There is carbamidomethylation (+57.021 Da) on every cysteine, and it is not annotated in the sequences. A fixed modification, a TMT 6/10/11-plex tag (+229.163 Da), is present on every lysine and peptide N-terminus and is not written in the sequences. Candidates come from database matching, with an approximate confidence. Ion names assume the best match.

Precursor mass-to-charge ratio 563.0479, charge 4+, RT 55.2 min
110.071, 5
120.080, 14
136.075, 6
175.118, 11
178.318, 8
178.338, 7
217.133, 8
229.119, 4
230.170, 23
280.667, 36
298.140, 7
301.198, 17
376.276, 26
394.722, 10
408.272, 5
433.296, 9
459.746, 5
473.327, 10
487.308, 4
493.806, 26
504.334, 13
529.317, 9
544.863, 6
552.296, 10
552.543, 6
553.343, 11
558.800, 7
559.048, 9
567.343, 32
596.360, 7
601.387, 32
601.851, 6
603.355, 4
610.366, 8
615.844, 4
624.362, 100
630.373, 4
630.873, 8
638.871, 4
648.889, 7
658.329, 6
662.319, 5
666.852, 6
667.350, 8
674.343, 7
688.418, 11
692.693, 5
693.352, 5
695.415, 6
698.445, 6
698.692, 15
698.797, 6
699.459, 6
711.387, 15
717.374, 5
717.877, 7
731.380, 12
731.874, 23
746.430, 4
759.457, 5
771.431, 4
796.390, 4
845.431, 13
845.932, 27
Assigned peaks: 175.118: y_1+, 280.667: y_4++, 394.722: y_6++, 529.317: b_3+, 666.852: b_9++, 731.380: b_10++, 845.431: b_12++, 658.329: y_5-NH3+, 120.080: immonium F, 230.170: cleaved tag, 667.350: b_9++ isotope
Top candidate: PTTIEREFEELDTQRR
Match confidence: 0.90
Competing matches: -
Formula: C93[13C]4H158N27[15N]O33
Monoisotopic mass: 2248.1651 Da
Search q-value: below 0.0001
Organism: Homo sapiens

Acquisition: Biological source: Homo sapiens. Conditions of this sample: material: cultured cells. Digest: trypsin. Precursors were fragmented using HCD; instrument: Orbitrap Fusion Lumos.